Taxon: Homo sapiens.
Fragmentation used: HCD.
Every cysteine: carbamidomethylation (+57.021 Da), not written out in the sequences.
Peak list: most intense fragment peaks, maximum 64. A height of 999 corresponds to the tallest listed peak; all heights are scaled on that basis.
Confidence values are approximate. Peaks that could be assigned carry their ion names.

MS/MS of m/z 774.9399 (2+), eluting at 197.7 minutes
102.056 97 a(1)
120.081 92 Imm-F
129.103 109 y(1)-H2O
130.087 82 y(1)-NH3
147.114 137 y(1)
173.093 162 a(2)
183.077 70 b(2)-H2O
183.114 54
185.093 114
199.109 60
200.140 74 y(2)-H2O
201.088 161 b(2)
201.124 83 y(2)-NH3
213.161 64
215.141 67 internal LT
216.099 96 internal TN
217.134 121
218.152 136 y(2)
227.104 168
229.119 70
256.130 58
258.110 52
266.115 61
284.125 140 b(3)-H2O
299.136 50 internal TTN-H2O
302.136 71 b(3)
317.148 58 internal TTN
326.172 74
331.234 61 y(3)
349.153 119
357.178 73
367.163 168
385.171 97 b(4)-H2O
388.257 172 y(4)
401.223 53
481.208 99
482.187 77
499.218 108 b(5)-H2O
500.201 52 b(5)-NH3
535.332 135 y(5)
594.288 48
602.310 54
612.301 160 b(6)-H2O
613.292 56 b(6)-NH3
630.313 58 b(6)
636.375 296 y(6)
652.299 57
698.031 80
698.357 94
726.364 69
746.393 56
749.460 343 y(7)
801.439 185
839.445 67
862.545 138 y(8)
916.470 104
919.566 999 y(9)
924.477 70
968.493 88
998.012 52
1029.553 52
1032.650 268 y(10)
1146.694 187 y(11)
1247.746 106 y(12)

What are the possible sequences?
* EATTNLGLLTFGLAK	99%

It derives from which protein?
IgGFc-binding protein (FCGBP, Q9Y6R7), residues 408 to 422.

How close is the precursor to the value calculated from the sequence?
Calculated m/z 774.9352 implies an error of +6.0 ppm.